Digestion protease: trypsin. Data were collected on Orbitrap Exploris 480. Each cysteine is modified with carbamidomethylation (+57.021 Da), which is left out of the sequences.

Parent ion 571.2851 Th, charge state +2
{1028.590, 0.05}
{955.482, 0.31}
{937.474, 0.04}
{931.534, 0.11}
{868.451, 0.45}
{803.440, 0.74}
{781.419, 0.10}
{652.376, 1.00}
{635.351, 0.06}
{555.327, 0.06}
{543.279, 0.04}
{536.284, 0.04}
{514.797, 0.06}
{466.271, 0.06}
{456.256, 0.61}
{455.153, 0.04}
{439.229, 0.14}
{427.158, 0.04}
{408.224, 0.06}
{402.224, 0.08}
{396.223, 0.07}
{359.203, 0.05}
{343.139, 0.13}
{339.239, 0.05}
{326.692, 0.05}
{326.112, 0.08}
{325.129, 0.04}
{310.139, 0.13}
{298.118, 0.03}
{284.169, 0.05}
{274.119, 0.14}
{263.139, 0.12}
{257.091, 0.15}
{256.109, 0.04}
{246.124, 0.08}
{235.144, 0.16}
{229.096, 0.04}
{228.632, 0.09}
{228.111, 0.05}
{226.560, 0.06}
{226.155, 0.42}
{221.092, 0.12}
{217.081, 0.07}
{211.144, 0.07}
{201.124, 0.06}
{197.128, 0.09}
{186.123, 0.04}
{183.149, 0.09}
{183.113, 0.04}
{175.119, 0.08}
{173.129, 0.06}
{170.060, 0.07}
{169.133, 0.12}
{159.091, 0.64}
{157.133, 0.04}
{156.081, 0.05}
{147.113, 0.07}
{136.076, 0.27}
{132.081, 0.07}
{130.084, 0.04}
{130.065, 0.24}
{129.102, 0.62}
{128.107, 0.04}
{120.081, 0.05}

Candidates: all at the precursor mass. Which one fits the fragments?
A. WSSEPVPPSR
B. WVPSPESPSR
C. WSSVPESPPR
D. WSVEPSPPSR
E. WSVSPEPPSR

A, i.e. WSSEPVPPSR. Count the b and y ions that match: 10 for A, 3 for B, 6 for C, 7 for D and 6 for E.

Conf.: 99%
Ions assigned: y6 652.376; immonium W 159.091; y4 456.256; y8 868.451; y9 955.482; y4-NH3 439.229; b2 274.119; b3-H2O 343.139; int. PV-CO 169.133; y7 781.419; int. PV 197.128; a2 246.124; y1 175.119; int. SE 217.081; y5 555.327; y6-NH3 635.351; y6^2 326.692; y3 359.203; b2-H2O 256.109; y9-H2O 937.474